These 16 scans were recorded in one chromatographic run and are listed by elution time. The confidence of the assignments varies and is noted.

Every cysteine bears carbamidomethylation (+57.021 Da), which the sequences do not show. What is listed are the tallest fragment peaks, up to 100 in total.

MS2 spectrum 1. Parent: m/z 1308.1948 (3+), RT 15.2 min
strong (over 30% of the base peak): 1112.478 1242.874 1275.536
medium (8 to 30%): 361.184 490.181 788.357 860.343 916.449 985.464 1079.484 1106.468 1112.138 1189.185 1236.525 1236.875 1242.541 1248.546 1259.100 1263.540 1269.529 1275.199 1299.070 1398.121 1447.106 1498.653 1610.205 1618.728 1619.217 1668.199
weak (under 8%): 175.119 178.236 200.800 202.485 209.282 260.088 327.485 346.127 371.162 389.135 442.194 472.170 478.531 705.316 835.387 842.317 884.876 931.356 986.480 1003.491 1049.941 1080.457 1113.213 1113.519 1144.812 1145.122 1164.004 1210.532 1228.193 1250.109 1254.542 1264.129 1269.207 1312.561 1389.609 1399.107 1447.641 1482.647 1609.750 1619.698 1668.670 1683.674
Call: SGDETPGSEAPGDKAVEEQGDDQDS[Phospho]EKS[Phospho]KPAGSDGER via the M+1 peak - probable
Matched intensity: 34%; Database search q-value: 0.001; Protein match: Heterogeneous nuclear ribonucleoprotein U-like protein 2 (Hnrnpul2, Q00PI9); Organism: Mus musculus; Order taken from the database: S1-D3, P6-E9, P11-V16, E17-S28, P30-D34, G35-E36
Labelled peaks: y_1 175.119, y_3 361.184, y_8 788.357, y_9 916.449, b_3 260.088, b_4 389.135, b_5 490.181, b_9 860.343, b_10 931.356, b_16 1498.653, y_10-98 985.464, y_13-98^2 705.316, y_24-98^2 1312.561, y_27-98^2 1447.106, y_28-98^2 1482.647, b_5-18 472.170, b_9-18 842.317, precursor-98^3 1275.199, int(DET) 346.127, int(PGSEA) 442.194, precursor-98^3 13C 1275.536

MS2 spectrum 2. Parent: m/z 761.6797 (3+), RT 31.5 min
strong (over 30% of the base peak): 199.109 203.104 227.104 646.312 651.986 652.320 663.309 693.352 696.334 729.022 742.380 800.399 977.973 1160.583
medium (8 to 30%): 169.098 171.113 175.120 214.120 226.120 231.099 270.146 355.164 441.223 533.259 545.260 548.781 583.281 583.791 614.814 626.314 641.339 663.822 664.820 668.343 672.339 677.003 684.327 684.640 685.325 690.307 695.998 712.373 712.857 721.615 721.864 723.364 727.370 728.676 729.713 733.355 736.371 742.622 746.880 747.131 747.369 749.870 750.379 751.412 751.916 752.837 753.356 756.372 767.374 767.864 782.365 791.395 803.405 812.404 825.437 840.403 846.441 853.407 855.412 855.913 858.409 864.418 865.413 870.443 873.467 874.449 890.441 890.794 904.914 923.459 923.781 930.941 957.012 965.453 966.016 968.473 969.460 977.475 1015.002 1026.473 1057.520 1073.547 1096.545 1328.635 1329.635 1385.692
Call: TEPEQGTLYS[Phospho]PEQTSLHER via the M+1 peak - secure
Matched intensity: 21%; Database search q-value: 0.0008; Protein match: Plakophilin-4 (Pkp4, Q3UIX3); Organism: Mus musculus; Order taken from the database: T1-E2, P3-S10, P11-E12, Q13-T14, S15-L16, H17-E18
Labelled peaks: y_1 175.120, y_3 441.223, y_5 641.339, y_7 870.443, y_9 1096.545, y_9^2 548.781, y_17^3 684.640, b_2 231.099, y_10-98^2 583.281, y_11-98 1328.635, y_11-98^2 664.820, y_14-98^2 800.399, y_15-98^2 864.418, y_17-98^2 977.475, a_2 203.104, precursor-98^3 728.676, int(PEQ) 355.164, int(PEQGTL) 626.314, y_17-98^2 13C 977.973, y_11-98 13C 1329.635

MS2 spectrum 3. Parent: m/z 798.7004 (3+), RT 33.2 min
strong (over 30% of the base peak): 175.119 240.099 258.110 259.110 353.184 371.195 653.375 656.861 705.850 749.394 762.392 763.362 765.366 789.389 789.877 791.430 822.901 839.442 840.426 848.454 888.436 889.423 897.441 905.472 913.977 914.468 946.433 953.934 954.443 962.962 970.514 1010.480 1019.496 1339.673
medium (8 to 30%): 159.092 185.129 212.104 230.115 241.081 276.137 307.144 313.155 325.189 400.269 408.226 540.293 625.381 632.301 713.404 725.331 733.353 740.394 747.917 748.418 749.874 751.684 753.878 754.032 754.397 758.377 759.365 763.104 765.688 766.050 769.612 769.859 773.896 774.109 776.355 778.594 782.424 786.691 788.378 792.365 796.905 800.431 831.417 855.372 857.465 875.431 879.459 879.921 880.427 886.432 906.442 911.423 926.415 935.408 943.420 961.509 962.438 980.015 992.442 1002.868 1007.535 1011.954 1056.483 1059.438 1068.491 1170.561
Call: EQLMNSS[Phospho]LGS[Phospho]GTASLRSNPKR via the M+1 peak - uncertain; EQLMNSS[Phospho]LGSGTAS[Phospho]LRSNPKR via the M+1 peak - outside chance; EQLMNSS[Phospho]LGSGTASLRS[Phospho]NPKR via the M+1 peak - outside chance; EQLMNSS[Phospho]LGSGT[Phospho]ASLRSNPKR via the M+1 peak - outside chance
The site of the modification is ambiguous.
Protein match: Disks large homolog 4 (Dlg4, Q62108); Organism: Mus musculus
Labelled peaks, taking the likeliest candidate: y_1 175.119, y_3 400.269, y_13^2 705.850, y_14^2 762.392, y_17^2 946.433, y_18^2 1011.954, y_19^2 1068.491, b_2 258.110, b_3 371.195, y_13-98^2 656.861, y_14-98^2 713.404, y_14-17^2 753.878, y_15-98^2 796.905, y_16-98^2 840.426, y_17-98^2 897.441, y_18-98^2 962.962, y_19-98^2 1019.496, b_2-18 240.099, b_2-17 241.081, b_3-18 353.184, a_2 230.115, precursor-18^3 792.365

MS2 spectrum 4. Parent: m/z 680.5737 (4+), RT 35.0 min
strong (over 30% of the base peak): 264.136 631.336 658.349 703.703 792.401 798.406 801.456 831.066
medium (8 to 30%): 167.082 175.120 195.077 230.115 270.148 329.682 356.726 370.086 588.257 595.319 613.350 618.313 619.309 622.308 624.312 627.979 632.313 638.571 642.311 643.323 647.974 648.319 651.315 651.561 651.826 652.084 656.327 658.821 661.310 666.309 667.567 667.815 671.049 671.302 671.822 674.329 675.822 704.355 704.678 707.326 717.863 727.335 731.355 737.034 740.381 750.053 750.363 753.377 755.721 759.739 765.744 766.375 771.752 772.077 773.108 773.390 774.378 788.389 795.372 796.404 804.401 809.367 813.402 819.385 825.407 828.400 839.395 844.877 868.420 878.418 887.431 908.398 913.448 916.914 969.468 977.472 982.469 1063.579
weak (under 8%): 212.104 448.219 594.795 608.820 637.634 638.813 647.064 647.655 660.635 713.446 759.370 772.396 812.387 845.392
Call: TAAPSPDRRDSAS[Phospho]PGAASGLDPLDSAR via the M+1 peak - uncertain; TAAPS[Phospho]PDRRDSASPGAASGLDPLDSAR via the M+1 peak - outside chance; TAAPSPDRRDS[Phospho]ASPGAASGLDPLDSAR via the M+1 peak - outside chance
The site of the modification is ambiguous.
Labelled peaks, taking the likeliest candidate: y_1 175.120, y_4 448.219, y_6 658.349, y_6^2 329.682, y_7 773.390, b_8 796.404, b_16^2 809.367, b_17^2 844.877, b_19^2 916.914, b_18-98^2 839.395, b_19-17^2 908.398, precursor-18^4 675.822

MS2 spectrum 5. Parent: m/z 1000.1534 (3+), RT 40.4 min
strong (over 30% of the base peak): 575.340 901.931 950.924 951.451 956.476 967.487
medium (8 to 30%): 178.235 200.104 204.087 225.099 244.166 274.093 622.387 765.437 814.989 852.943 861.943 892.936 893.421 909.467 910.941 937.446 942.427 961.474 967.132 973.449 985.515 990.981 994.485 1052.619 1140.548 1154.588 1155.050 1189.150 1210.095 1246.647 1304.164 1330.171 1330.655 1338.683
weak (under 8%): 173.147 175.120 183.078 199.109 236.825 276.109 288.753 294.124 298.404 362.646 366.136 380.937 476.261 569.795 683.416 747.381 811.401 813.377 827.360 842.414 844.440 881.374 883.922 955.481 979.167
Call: SHS[Phospho]DN[Deamidated]GTDAFKEVPSPVPPPHVPPRPR - probable
Matched intensity: 32%; Protein match: Sorbin and SH3 domain-containing protein 2 (Sorbs2, Q3UTJ2); Organism: Mus musculus; Order taken from the database: S1-H2, G6-V13, P14-V17, P19-V22, P23-P26
Labelled peaks: y_1 175.120, y_5 622.387, y_9 1052.619, y_10^2 575.340, y_14^2 765.437, y_22^2 1189.150, y_23^2 1246.647, y_24^2 1304.164, b_2 225.099, y_25-98^2 1338.683, b_3-98 294.124, b_19-98^2 973.449, precursor-98^3 967.487, precursor-17^3 994.485

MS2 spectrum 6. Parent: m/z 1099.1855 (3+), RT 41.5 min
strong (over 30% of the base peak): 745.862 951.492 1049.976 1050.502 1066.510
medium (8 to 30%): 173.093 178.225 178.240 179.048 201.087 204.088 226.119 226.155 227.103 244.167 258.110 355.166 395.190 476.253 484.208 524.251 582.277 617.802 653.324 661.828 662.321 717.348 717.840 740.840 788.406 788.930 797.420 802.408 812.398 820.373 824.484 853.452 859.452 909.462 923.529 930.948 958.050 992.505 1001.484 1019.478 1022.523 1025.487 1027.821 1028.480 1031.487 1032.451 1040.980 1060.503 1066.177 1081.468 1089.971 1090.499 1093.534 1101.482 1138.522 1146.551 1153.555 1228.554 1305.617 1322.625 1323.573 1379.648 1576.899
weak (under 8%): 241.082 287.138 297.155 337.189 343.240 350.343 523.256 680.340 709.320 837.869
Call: RQQHEQLNEAAQGILTGPGDMS[Phospho]PSASQVHK via the M+1 peak - probable
Matched intensity: 28%; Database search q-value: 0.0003; Protein match: Microtubule-actin cross-linking factor 1, isoforms 1/2/3/4 (Macf1, Q9QXZ0); Organism: Mus musculus; Order taken from the database: R1-E9, L15-T16, G17-S22, P23-K30
Labelled peaks: y_8 853.452, y_21^2 1066.510, b_9^2 582.277, b_10^2 617.802, b_11 1305.617, b_11^2 653.324, b_12^2 717.348, b_13^2 745.862, b_14^2 802.408, b_16^2 909.462, y_13-98 1322.625, y_14-98 1379.648, y_15-98^2 740.840, y_16-17^2 837.869, b_6-18^2 395.190, b_9-17 1146.551, precursor-98^3 1066.177, int(ASQ) 287.138

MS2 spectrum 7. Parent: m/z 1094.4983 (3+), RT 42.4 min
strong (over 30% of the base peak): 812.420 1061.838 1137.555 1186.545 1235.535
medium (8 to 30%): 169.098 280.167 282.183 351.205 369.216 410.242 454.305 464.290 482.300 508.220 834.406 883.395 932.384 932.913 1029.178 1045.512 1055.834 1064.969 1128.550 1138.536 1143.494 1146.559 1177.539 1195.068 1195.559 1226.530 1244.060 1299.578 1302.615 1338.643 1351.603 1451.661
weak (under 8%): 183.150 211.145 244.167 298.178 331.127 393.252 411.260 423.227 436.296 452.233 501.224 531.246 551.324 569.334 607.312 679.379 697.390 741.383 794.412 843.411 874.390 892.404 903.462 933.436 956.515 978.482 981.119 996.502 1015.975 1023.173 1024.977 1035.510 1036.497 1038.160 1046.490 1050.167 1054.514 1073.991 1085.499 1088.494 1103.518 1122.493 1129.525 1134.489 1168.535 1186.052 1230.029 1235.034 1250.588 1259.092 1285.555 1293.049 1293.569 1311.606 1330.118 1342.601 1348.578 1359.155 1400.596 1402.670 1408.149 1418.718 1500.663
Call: APISLSQDPSPPLN[Deamidated]GSTTSCGPDRRT[Phospho]PS[Phospho]PK - probable
Matched intensity: 58%; Protein match: Microtubule-associated protein 1A (Map1a, Q9QYR6); Organism: Mus musculus; Order taken from the database: A1-P2, P9-S10, P11-N14, G15-D23, R24-T26, P27-S28, P29-K30
Labelled peaks: y_2 244.167, y_4 508.220, y_7^2 501.224, y_16^2 932.384, y_20^2 1143.494, y_22^2 1235.535, y_23^2 1293.049, y_25^2 1400.596, y_27^2 1500.663, b_2 169.098, b_3 282.183, b_4 369.216, b_5 482.300, b_6 569.334, b_7 697.390, b_8 812.420, b_10 996.502, b_14 1418.718, y_4-98 410.242, y_7-98 903.462, y_7-98^2 452.233, y_16-98^2 883.395, y_20-18^2 1134.489, y_22-98^2 1186.545, y_22-18^2 1226.530, y_23-98^2 1244.060, y_24-17^2 1348.578, y_25-98^2 1351.603, y_26-98^2 1408.149, y_27-98^2 1451.661, b_4-18 351.205, b_5-18 464.290, b_6-18 551.324, b_7-18 679.379, b_8-18 794.412, b_26-98^2 1338.643, a_5 454.305, precursor-98^3 1061.838, precursor-18^3 1088.494, int(PI-28) 183.150, int(PI) 211.145, int(PIS-18) 280.167, int(PIS) 298.178, int(SQD) 331.127, int(PISL) 411.260, int(PPLN[Deamidated]) 423.227, int(PSPPLN[Deamidated]) 607.312

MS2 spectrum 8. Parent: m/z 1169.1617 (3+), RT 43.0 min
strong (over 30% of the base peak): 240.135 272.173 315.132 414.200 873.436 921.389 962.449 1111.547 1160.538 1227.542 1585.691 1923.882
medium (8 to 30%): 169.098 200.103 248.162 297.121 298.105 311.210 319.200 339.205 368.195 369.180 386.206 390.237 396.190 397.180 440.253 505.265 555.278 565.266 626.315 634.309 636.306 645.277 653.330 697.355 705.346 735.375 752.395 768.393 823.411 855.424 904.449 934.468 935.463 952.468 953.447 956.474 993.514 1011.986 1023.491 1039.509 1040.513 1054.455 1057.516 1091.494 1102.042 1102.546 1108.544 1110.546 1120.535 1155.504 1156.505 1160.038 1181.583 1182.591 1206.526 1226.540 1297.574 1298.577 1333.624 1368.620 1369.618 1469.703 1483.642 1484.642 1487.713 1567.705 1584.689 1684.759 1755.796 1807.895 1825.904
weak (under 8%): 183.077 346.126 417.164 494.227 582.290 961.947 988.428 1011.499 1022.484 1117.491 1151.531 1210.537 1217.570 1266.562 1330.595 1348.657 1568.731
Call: VSEEAESQQWDTSKGDQVS[Phospho]QNGLPAEQGS[Phospho]PR via the M+1 peak - outside chance
Labelled peaks: y_2 272.173, y_8 921.389, y_10 1091.494, b_6 645.277, b_9 988.428, y_8-98 823.411, y_10-98 993.514, b_2-18 169.098, b_10-18 1156.505

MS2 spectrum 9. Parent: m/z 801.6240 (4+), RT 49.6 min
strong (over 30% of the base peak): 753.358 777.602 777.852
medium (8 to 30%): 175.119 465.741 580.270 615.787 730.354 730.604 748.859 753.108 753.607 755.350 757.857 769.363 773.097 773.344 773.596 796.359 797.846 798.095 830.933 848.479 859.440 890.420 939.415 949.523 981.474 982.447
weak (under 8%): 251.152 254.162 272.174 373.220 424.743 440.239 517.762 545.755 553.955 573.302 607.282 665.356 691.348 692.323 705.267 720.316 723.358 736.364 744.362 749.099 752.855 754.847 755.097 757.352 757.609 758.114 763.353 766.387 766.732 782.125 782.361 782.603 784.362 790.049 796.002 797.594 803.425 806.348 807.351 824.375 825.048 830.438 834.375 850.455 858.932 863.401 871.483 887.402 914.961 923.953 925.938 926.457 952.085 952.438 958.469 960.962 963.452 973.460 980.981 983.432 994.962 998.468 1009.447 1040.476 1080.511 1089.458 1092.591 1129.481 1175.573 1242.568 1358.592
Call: YSEERESTFLDEGPN[Deamidated]EQEITPLQHTPR - favoured; YSEERESTFLDEGPNEQ[Deamidated]EITPLQHTPR - outside chance
The site of the modification is ambiguous.
Labelled peaks, taking the likeliest candidate: y_1 175.119, y_2 272.174, y_3 373.220, y_7 848.479, y_7^2 424.743, y_8 949.523, y_14^2 830.933, y_15^2 859.440, y_16^2 923.953, y_17^2 981.474, b_9 1129.481, b_10 1242.568, y_2-18 254.162, y_16-18^2 914.961

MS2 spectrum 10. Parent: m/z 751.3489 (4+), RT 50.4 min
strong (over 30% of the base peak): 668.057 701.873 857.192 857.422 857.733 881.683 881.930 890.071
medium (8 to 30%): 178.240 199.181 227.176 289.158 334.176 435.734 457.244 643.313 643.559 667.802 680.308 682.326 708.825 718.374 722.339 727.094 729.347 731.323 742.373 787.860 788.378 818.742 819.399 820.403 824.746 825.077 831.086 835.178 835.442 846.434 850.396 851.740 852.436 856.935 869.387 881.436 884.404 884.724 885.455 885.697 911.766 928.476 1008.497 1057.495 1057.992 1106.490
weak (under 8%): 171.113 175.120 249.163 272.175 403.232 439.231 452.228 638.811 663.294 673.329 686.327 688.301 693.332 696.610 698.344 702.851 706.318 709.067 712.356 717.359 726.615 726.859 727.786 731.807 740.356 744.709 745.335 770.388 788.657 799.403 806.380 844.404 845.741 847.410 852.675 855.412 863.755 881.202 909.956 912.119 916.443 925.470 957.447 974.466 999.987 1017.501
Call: GLYPGSSKPS[Phospho]PIYISS[Phospho]YSSPAREQNR via the M+1 peak - outside chance; GLYPGSSKPS[Phospho]PIYISSYSS[Phospho]PAREQNR via the M+1 peak - outside chance; GLYPGSSKPS[Phospho]PIYISSYS[Phospho]SPAREQNR via the M+1 peak - outside chance
The site of the modification is ambiguous.
Protein match: Plakophilin-4 (Pkp4, Q68FH0); Organism: Mus musculus
Labelled peaks, taking the likeliest candidate: y_1 175.120, y_2 289.158, y_7^2 435.734, y_12^2 731.323, y_13^2 787.860, y_14^2 869.387, y_16^2 974.466, y_18^2 1106.490, y_22^3 857.733, y_23^3 890.071, y_23^4 667.802, b_2 171.113, b_3 334.176, y_7-18 852.436, y_11-98^2 638.811, y_12-98^2 682.326, y_14-98^2 820.403, y_16-98^2 925.470, y_18-98^2 1057.495, precursor-98^4 726.615, y_23^4 13C 668.057, y_18-98^2 13C 1057.992

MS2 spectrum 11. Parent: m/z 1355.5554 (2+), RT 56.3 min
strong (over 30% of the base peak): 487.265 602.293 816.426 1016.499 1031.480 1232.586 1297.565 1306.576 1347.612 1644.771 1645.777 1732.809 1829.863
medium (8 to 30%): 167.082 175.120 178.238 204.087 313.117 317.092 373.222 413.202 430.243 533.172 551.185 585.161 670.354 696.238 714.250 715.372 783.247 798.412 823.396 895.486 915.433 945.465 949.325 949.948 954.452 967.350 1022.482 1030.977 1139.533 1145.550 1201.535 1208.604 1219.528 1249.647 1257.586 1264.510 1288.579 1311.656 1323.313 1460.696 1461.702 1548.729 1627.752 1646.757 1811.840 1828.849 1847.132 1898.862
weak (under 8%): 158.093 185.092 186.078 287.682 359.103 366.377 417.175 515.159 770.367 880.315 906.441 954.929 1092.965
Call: SSCSEYS[Phospho]PSPSLDSEAETLDGGPTR via the M+1 peak - probable
Matched intensity: 60%; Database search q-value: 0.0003; Protein match: Protein bassoon (Bsn, O88737); Organism: Mus musculus; Order taken from the database: S1-E5, P8-S9, P10-S11, P23-T24
Labelled peaks: y_1 175.120, y_3 373.222, y_4 430.243, y_5 487.265, y_6 602.293, y_7 715.372, y_8 816.426, y_9 945.465, y_10 1016.499, y_11 1145.550, y_12 1232.586, y_13 1347.612, y_14 1460.696, y_16 1644.771, y_18 1828.849, b_5 551.185, b_6 714.250, y_1-17 158.093, y_8-18 798.412, y_16-17 1627.752, y_18-17 1811.840, y_20-98^2 1030.977, b_3-18 317.092, b_5-18 533.172, b_6-18 696.238, b_8-98 880.315, b_9-98 967.350, b_12-98 1264.510, int(PS-18) 167.082, int(PS) 185.092, int(YS[Phospho]PS) 515.159, y_20-98^2 13C 1031.480, y_14 13C 1461.702, y_16 13C 1645.777, y_18 13C 1829.863

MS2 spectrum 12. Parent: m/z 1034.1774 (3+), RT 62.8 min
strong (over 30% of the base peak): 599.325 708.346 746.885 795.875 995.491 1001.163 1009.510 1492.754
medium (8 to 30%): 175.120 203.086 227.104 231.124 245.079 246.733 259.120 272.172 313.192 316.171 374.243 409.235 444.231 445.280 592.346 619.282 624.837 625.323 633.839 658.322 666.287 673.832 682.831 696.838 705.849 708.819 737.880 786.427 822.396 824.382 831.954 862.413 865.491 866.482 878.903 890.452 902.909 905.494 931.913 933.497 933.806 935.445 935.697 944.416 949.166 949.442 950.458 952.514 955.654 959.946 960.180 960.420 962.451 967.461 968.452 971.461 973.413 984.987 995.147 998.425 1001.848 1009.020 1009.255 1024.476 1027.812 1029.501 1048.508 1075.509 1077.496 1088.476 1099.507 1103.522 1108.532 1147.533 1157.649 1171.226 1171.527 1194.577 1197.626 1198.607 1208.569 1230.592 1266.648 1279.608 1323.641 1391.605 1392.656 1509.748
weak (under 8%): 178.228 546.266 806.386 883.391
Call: MAIQVDKFNFESVPES[Phospho]PGEKGHFANLK via the M+1 peak - probable
Matched intensity: 45%; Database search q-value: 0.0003; Protein match: Trafficking protein particle complex subunit 9 (Trappc9, Q3U0M1); Organism: Mus musculus; Order taken from the database: M1-A2, V5-D6, N9-F10, P14-E15, P17-H22, N25-K27
Labelled peaks: y_3 374.243, y_4 445.280, y_5 592.346, y_11 1197.626, y_11^2 599.325, y_12^2 682.831, y_14^2 795.875, y_24^2 1392.656, b_2 203.086, b_3 316.171, b_4 444.231, b_6 658.322, b_7 786.427, b_8 933.497, b_10 1194.577, b_11 1323.641, b_12^2 705.849, b_13 1509.748, y_12-98 1266.648, y_12-98^2 633.839, y_12-18^2 673.832, y_14-98 1492.754, y_14-98^2 746.885, y_19-17^2 1075.509, b_9-18 1029.501, b_12-18^2 696.838, b_20-98^2 1108.532, a_8 905.494, precursor-98^3 1001.163, precursor-18^3 1027.812, int(PE) 227.104

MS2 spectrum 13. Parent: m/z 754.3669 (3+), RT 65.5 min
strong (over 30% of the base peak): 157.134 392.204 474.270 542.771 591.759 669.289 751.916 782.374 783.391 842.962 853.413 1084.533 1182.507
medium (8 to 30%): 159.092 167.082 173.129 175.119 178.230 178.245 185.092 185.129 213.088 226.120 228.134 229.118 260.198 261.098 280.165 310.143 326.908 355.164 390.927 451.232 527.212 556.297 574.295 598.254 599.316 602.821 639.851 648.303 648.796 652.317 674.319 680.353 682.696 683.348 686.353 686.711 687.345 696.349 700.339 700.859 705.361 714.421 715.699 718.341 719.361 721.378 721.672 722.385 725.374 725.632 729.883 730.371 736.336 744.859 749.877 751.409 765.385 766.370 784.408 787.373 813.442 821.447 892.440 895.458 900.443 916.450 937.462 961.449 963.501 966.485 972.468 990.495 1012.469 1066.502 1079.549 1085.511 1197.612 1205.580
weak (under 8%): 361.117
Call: AIPGEAGDAAILPSLS[Phospho]QEGQEK - probable
Matched intensity: 37%; Order taken from the database: A1-I2, P3-A9, P13-S16, Q17-K22
Labelled peaks: y_6 718.341, y_10 1182.507, y_10^2 591.759, y_11^2 648.303, b_2 185.129, b_9 782.374, b_10 853.413, b_11 966.485, y_6-18 700.339, y_7-98 787.373, y_8-98 900.443, y_10-98 1084.533, y_10-98^2 542.771, y_11-98 1197.612, y_11-98^2 599.316, y_15-98^2 784.408, a_2 157.134, int(PGEA) 355.164, int(PGEAGD) 527.212

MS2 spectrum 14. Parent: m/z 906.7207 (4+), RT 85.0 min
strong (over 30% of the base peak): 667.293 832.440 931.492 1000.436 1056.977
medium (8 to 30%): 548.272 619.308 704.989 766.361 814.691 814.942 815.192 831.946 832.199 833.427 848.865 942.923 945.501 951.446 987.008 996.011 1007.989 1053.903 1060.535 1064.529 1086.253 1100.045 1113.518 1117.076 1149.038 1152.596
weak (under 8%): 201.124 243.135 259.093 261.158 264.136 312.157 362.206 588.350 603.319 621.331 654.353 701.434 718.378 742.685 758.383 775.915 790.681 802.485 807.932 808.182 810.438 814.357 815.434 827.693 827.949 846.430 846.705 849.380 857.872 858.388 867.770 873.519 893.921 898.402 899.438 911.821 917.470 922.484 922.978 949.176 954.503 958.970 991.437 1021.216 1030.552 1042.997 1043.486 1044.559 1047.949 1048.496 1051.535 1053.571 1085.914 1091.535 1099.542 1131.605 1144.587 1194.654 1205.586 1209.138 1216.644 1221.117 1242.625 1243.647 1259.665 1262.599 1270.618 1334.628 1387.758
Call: VTS[Phospho]PPTVQSTISSSPIHQLSSTIGTYATLSPTKR via the M+1 peak - outside chance; VTSPPTVQS[Phospho]TISSSPIHQLSSTIGTYATLSPTKR via the M+1 peak - outside chance; VTSPPTVQSTISSS[Phospho]PIHQLSSTIGTYATLSPTKR via the M+1 peak - outside chance; VTSPPTVQST[Phospho]ISSSPIHQLSSTIGTYATLSPTKR via the M+1 peak - outside chance
The site of the modification is ambiguous.
Labelled peaks, taking the likeliest candidate: y_5 588.350, y_6 701.434, y_7 802.485, y_8 873.519, y_11 1194.654, y_18^3 654.353, y_23^2 1216.644, y_26^3 911.821, y_27^3 954.503, y_29^3 1021.216, y_30^3 1053.571, y_31^3 1085.914, y_31^4 814.691, b_2 201.124, b_20^2 1064.529, b_21-17^2 1099.542, y_31^4 13C 814.942, y_31^4 13C2 815.192, y_30^3 13C 1053.903, y_31^3 13C 1086.253, b_21-17^2 13C 1100.045

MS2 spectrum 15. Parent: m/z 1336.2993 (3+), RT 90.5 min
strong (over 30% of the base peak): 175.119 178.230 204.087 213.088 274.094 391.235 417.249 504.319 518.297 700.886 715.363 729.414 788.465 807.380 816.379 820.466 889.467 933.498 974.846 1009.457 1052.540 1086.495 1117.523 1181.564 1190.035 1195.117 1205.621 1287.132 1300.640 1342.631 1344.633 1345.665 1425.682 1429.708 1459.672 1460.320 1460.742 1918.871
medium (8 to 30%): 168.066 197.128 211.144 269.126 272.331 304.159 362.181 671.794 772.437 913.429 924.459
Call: ANPPPVLVNTDSLET[Phospho]PTYVN[Deamidated]GTDADYEYEEITLER - favoured
Labelled peaks: y_1 175.119, y_2 304.159, y_3 417.249, y_4 518.297, y_7 889.467, y_8 1052.540, y_9 1181.564, y_10 1344.633, y_11 1459.672, y_17^2 1009.457, y_20^2 1190.035, b_8 788.465, b_12 1205.621, b_4-18 362.181, b_14-18 1429.708, int(PPPV) 391.235, int(PPPVL) 504.319

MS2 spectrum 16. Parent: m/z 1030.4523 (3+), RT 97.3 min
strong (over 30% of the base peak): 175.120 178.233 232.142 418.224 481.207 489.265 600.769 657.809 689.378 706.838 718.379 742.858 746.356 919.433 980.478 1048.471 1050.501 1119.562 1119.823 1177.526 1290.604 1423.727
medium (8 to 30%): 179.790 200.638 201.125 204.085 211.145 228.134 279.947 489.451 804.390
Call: SIT[Phospho]PEAFDSDEELGDILEEDDSLAWGR - favoured; SITPEAFDS[Phospho]DEELGDILEEDDSLAWGR - outside chance
The site of the modification is ambiguous.
Protein match: Protein bassoon (Bsn, O88737); Organism: Mus musculus
Labelled peaks, taking the likeliest candidate: y_1 175.120, y_2 232.142, y_3 418.224, y_4 489.265, y_6 689.378, y_8 919.433, y_9 1048.471, y_10 1177.526, y_11 1290.604, b_2 201.125

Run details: The sample was sourced from Mus musculus. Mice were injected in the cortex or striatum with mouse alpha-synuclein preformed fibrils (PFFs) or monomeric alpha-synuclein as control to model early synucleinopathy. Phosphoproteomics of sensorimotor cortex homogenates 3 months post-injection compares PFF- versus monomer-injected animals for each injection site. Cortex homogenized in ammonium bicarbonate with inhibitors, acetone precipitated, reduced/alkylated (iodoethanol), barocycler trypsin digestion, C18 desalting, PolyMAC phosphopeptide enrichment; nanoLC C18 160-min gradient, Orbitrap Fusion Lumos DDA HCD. The sample: strain: C57; material: sensorimotor cortex homogenate; treatment: alpha-synuclein preformed fibrils; time: 3 months post-injection; extract: phosphopeptide enrichment (PolyMAC). The protein sample was treated with trypsin for digestion. Spectra from Orbitrap Fusion Lumos, fragmentation method HCD.